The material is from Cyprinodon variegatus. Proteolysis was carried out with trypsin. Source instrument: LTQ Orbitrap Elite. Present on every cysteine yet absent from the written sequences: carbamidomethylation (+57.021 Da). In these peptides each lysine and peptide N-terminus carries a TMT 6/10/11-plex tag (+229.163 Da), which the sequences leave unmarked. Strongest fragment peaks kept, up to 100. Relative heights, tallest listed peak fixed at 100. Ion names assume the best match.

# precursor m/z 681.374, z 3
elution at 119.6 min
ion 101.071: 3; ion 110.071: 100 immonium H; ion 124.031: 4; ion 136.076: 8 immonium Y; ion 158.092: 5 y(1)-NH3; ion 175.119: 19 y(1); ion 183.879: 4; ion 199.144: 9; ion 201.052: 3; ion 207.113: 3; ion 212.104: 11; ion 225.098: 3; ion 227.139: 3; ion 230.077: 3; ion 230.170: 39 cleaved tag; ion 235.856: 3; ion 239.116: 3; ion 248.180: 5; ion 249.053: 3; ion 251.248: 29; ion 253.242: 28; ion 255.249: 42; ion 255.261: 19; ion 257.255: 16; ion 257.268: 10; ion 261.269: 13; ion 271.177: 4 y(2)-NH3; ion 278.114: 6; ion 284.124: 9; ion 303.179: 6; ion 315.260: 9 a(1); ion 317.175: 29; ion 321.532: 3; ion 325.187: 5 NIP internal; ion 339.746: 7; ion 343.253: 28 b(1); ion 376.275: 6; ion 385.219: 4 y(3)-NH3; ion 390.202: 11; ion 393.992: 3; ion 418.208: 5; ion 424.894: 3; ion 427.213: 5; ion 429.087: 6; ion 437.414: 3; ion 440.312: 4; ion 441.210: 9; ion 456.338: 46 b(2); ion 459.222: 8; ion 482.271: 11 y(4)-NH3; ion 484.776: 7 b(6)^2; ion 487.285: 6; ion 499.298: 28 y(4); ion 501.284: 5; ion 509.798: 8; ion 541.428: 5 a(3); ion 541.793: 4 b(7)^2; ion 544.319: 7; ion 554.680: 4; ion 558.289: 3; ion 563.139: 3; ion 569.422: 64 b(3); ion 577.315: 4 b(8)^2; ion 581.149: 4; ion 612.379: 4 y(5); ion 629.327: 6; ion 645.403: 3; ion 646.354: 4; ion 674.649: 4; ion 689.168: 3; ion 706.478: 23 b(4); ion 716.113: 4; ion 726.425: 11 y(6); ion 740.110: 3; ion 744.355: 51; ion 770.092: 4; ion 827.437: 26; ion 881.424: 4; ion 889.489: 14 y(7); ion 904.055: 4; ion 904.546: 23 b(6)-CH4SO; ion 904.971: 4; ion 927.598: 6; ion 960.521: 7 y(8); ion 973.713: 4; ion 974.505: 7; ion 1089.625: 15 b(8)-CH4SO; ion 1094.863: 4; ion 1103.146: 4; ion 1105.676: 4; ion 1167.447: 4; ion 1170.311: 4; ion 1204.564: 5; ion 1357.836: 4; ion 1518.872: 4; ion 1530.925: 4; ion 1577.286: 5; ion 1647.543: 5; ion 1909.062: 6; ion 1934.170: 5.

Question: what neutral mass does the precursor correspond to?
In daltons, 2041.100, from (m/z − 1.00728) × 3.

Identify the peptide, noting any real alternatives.
1) ILLHM[Oxidation]DNAYNIPNLR [0.99]

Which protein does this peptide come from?
Aldehyde oxidase 6 (A0A3Q2DJQ9), residues 884 to 898; the same sequence is also encoded elsewhere (other genes: 2).